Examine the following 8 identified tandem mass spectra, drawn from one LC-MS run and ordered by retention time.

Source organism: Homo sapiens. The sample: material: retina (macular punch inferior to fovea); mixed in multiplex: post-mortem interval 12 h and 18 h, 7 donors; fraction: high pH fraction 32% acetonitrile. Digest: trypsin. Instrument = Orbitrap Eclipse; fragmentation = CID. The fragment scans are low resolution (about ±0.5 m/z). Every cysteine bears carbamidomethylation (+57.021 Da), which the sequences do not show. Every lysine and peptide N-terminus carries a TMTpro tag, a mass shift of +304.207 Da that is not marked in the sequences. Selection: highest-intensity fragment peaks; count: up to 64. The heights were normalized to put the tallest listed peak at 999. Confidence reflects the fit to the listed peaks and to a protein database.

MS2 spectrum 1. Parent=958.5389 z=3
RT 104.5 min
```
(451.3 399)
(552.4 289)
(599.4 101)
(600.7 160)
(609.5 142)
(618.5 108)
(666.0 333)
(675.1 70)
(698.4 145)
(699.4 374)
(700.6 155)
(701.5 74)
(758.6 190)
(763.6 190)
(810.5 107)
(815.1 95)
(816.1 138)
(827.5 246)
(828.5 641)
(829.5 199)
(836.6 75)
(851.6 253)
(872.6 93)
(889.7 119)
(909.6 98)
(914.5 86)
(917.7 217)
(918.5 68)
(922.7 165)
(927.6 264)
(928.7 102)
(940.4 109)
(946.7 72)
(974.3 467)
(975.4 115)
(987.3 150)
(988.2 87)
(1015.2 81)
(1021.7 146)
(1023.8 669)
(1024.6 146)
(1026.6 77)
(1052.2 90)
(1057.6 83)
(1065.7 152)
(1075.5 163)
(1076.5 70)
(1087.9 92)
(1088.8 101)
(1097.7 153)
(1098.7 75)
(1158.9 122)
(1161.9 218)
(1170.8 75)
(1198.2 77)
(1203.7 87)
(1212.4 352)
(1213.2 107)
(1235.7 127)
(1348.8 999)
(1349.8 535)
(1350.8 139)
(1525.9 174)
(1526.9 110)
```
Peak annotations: [(451.3, "y1 +K"), (552.4, "y2 +T"), (699.4, "y3 +F"), (828.5, "y4 +E"), (927.6, "y5 +V"), (1097.7, "y7 +GL"), (1525.9, "y11"), (763.6, "y11 2+"), (836.6, "b5"), (1021.7, "b7 +GQ"), (1235.7, "b9 +LT"), (1348.8, "b10 +L"), (675.1, "b10 2+"), (917.7, "b15 2+"), (974.3, "b16 2+ +L"), (1023.8, "b17 2+ +V"), (1161.9, "b19 2+ +EF"), (1212.4, "b20 2+ +T"), (810.5, "y4-H2O"), (666.0, "b10-H2O 2+"), (829.5, "y4 iso1"), (928.7, "y5 iso1"), (1349.8, "b10 iso1"), (1526.9, "y11 iso1")]
Peptide matches: {"LM(ox)ISAGQLTLPMEAGLVEFTK": 0.99}

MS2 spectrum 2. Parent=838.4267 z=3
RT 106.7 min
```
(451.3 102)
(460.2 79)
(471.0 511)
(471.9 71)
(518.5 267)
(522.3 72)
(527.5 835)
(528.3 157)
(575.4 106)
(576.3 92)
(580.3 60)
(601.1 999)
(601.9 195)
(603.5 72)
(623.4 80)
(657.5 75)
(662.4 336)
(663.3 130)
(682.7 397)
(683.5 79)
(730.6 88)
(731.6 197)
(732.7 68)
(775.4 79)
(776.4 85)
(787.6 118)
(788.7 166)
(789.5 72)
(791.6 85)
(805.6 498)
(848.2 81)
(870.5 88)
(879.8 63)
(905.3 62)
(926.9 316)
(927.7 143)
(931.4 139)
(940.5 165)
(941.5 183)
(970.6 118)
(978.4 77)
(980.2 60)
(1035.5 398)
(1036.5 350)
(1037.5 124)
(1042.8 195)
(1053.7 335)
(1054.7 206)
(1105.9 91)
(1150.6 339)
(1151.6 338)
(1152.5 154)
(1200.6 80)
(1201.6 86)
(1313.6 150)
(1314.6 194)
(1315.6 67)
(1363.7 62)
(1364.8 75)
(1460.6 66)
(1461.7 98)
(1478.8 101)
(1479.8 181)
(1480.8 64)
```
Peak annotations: [(460.2, "y4"), (575.4, "y5 +D"), (662.4, "y6 +S"), (775.4, "y7 +L"), (1035.5, "y9 +PY"), (518.5, "y9 2+"), (1150.6, "y10 +D"), (1313.6, "y11 +Y"), (657.5, "y11 2+"), (1460.6, "y12 +F"), (787.6, "y13 2+ +L"), (580.3, "b3 +AFG"), (940.5, "b6 +FNV"), (471.0, "b6 2+"), (1053.7, "b7 +L"), (527.5, "b7 2+"), (1200.6, "b8 +F"), (601.1, "b8 2+"), (1363.7, "b9 +Y"), (682.7, "b9 2+"), (1478.8, "b10 +D"), (788.7, "b11 2+ +P"), (926.9, "b13 2+ +YL"), (1105.9, "b17 2+"), (663.3, "y6 iso1"), (1054.7, "b7 iso1")]
Peptide matches: {"AFGFNVLFYDPYLSDGVER": 0.99}

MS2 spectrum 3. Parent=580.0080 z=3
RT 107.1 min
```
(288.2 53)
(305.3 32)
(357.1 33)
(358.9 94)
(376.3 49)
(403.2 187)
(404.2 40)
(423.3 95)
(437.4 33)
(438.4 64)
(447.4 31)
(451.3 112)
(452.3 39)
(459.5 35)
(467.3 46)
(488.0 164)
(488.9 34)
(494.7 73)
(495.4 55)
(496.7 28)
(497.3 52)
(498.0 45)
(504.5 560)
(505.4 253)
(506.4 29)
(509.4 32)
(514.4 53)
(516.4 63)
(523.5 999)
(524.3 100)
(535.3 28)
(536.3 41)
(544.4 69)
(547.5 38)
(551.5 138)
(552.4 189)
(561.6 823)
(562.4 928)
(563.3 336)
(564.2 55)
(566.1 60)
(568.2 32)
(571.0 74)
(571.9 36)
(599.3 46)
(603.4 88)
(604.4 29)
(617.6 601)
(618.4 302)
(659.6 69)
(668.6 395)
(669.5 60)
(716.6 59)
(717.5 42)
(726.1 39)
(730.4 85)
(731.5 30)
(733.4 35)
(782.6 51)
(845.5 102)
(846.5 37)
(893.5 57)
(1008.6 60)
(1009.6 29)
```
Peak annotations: [(288.2, "y2 +LR"), (403.2, "y3 +D"), (730.4, "y6 +ILT"), (893.5, "y7 +Y"), (447.4, "y7 2+"), (603.4, "b3 +GQL"), (358.9, "b4 2+ +L"), (845.5, "b5 +E"), (423.3, "b5 2+"), (1008.6, "b6 +Y"), (561.6, "b7 2+ +I"), (617.6, "b8 2+ +L"), (668.6, "b9 2+ +T"), (599.3, "y5-H2O"), (552.4, "b7-H2O 2+"), (504.5, "b6 2+ or y4"), (404.2, "y3 iso1"), (604.4, "b3 iso1"), (731.5, "y6 iso1"), (846.5, "b5 iso1"), (1009.6, "b6 iso1")]
Peptide matches: {"GQLLEYILTDLR": 0.99}

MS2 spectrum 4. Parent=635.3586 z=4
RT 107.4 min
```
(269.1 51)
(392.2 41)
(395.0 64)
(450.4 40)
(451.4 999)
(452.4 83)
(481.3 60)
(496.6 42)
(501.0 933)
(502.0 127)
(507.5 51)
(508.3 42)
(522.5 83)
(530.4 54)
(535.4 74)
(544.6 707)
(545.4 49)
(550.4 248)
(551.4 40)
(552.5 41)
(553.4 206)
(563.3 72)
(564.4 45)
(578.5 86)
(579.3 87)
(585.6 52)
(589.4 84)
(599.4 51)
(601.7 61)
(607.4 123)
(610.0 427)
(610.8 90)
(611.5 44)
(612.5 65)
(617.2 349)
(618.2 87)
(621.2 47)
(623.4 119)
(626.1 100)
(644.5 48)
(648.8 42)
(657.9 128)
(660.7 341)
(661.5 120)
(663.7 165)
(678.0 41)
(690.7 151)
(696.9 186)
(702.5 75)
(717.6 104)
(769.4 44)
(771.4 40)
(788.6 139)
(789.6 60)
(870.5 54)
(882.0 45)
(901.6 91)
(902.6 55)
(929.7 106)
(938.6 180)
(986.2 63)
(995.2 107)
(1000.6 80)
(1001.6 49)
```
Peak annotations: [(451.4, "y1 +K"), (550.4, "y2 +V"), (663.7, "y3 +L"), (717.6, "y10 2+"), (610.0, "b8 2+"), (660.7, "b9 2+ +T"), (882.0, "b13 2+"), (938.6, "b14 2+ +L"), (995.2, "b15 2+ +L"), (788.6, "b4-H2O"), (929.7, "b14-H2O 2+"), (452.4, "y1 iso1"), (551.4, "y2 iso1"), (789.6, "b4-H2O iso1")]
Peptide matches: {"WDSLEGLLTCEPGLLVK": 0.90}

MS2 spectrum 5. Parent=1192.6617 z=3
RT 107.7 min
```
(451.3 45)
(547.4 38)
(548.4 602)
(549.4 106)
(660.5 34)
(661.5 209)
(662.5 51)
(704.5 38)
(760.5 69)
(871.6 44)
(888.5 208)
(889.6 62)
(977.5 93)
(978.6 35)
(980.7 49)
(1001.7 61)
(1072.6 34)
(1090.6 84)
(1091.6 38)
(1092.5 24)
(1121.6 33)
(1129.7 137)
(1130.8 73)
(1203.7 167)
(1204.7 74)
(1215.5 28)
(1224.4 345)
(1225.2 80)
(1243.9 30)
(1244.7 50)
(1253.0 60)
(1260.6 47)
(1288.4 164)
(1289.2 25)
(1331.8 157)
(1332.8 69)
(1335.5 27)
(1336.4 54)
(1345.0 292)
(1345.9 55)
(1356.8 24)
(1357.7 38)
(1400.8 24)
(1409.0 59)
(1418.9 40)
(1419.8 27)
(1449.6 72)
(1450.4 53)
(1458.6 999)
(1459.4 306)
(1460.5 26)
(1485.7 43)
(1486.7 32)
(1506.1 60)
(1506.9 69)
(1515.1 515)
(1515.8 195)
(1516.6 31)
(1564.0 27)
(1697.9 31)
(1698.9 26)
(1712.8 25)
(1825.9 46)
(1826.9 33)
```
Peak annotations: [(451.3, "y1 +K"), (548.4, "y2 +P"), (661.5, "y3 +L"), (760.5, "y4 +V"), (888.5, "y5 +Q"), (1001.7, "y6 +I"), (1129.7, "y8 +GA"), (1356.8, "y10 +NI"), (704.5, "b4"), (977.5, "b7 +SSV"), (1090.6, "b8 +L"), (1203.7, "b9 +L"), (1260.6, "b10 +G"), (1331.8, "b11 +A"), (1418.9, "b12 +S"), (980.7, "b17 2+"), (1224.4, "b21 2+"), (1288.4, "b23 2+ +GA"), (1345.0, "b24 2+ +I"), (1409.0, "b25 2+ +Q"), (1458.6, "b26 2+ +V"), (871.6, "y5-NH3"), (1400.8, "b12-H2O"), (1515.1, "y27 2+ or b27 2+"), (549.4, "y2 iso1"), (662.5, "y3 iso1"), (889.6, "y5 iso1"), (978.6, "b7 iso1"), (1091.6, "b8 iso1"), (1130.8, "y8 iso1"), (1204.7, "b9 iso1"), (1332.8, "b11 iso1"), (1419.8, "b12 iso1")]
Peptide matches: {"NEGVSSVLLGASNADQLMENIGAIQVLPK": 0.99}

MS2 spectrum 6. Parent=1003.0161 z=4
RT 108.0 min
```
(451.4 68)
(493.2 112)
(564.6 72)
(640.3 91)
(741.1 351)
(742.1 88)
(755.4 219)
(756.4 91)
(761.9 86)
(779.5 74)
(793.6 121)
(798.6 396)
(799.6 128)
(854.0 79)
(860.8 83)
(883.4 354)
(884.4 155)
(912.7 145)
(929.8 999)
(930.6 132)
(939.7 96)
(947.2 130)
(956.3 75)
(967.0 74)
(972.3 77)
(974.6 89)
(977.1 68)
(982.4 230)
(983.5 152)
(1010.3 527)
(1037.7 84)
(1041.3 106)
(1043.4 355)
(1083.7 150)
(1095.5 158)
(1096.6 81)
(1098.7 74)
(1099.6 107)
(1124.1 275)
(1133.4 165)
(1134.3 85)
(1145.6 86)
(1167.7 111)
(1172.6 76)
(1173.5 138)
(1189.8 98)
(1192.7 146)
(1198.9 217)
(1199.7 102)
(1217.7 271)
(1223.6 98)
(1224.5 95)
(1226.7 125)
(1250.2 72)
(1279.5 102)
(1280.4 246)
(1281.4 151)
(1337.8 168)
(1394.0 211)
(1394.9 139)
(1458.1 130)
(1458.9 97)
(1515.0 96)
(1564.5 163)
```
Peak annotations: [(493.2, "y4"), (640.3, "y5 +F"), (755.4, "y6 +D"), (883.4, "y7 +Q"), (982.4, "y8 +V"), (1095.5, "y9 +L"), (1223.6, "y10 +Q"), (741.1, "b7 2+"), (798.6, "b8 2+ +D"), (912.7, "b10 2+ +PM"), (1098.7, "b14 2+"), (1280.4, "b17 2+ +SLY"), (1394.0, "b19 2+ +NL"), (1458.1, "b20 2+ +Q"), (1189.8, "b16-H2O 2+"), (1041.3, "b13 2+ or y18-H2O 2+"), (1198.9, "b16 2+ or y21-H2O 2+"), (756.4, "y6 iso1"), (884.4, "y7 iso1"), (983.5, "y8 iso1"), (1096.6, "y9 iso1"), (1224.5, "y10 iso1")]
Peptide matches: {"LEEVCLKDPMSVADSLYNLQLVQDFCASR": 0.99}

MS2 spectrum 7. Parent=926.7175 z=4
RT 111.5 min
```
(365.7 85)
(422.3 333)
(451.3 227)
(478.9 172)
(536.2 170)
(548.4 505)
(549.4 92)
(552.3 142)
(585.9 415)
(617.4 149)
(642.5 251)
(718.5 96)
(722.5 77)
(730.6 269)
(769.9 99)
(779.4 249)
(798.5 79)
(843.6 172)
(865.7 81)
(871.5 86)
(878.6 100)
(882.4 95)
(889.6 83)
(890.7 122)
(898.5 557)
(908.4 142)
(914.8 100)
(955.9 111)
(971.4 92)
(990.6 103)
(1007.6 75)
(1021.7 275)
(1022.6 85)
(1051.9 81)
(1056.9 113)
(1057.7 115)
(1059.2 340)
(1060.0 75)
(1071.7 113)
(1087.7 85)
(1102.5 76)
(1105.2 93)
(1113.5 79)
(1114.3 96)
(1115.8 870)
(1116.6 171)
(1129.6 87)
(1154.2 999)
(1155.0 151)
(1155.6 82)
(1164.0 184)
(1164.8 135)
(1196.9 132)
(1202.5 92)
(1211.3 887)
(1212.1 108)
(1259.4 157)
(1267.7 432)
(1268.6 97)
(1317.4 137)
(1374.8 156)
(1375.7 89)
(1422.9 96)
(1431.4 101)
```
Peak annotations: [(882.4, "y15 2+"), (990.6, "y17 2+ +SE"), (1154.2, "y20 2+ +PET"), (769.9, "y20 3+"), (1211.3, "y21 2+ +N"), (1267.7, "y22 2+ +L"), (1317.4, "y23 2+ +V"), (878.6, "y23 3+"), (1374.8, "y24 2+ +D"), (1431.4, "y25 2+ +L"), (617.4, "b3 +ALQ"), (730.6, "b4 +L"), (843.6, "b5 +I"), (422.3, "b5 2+"), (1071.7, "b7 +LD"), (585.9, "b8 2+ +V"), (971.4, "b15 2+")]
Peptide matches: {"ALQLILDVLNPETSEDENDRVVVTDDSDER": 0.90}

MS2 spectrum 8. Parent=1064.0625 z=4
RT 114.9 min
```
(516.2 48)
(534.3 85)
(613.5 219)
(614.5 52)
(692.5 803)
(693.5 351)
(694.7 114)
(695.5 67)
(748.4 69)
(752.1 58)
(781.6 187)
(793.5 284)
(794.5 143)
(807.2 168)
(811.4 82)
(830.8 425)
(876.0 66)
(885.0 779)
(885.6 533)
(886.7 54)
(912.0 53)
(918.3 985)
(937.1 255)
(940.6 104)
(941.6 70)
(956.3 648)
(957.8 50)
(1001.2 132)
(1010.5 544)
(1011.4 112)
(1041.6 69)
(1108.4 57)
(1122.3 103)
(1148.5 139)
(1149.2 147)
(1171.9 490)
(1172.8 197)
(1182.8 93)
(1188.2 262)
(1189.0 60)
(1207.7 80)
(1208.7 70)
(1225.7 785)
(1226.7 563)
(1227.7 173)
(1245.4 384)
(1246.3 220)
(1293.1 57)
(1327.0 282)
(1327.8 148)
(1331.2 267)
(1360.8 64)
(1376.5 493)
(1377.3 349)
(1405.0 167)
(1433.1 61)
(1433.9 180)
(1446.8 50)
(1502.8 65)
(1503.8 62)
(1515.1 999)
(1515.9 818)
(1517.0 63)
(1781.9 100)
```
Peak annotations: [(692.5, "y6"), (793.5, "y7 +T"), (940.6, "y8 +F"), (1041.6, "y9 +T"), (1225.7, "y11 +PS"), (613.5, "y11 2+"), (1502.8, "y14 +GGY"), (752.1, "y14 2+"), (748.4, "b5"), (807.2, "b14 2+"), (885.0, "b15 2+ +R"), (1122.3, "b19 2+"), (1171.9, "b20 2+ +V"), (1245.4, "b21 2+ +F"), (1327.0, "b22 2+ +Y"), (1376.5, "b23 2+ +V"), (1405.0, "b24 2+ +G"), (1433.1, "b25 2+ +G"), (1515.1, "b26 2+ +Y"), (1207.7, "y11-H2O"), (693.5, "y6 iso1"), (794.5, "y7 iso1"), (941.6, "y8 iso1"), (1226.7, "y11 iso1"), (1503.8, "y14 iso1")]
Peptide matches: {"GDTVAPGAEGLLNLRPDDFVFYVGGYPSTFTPPPLLR": 0.90}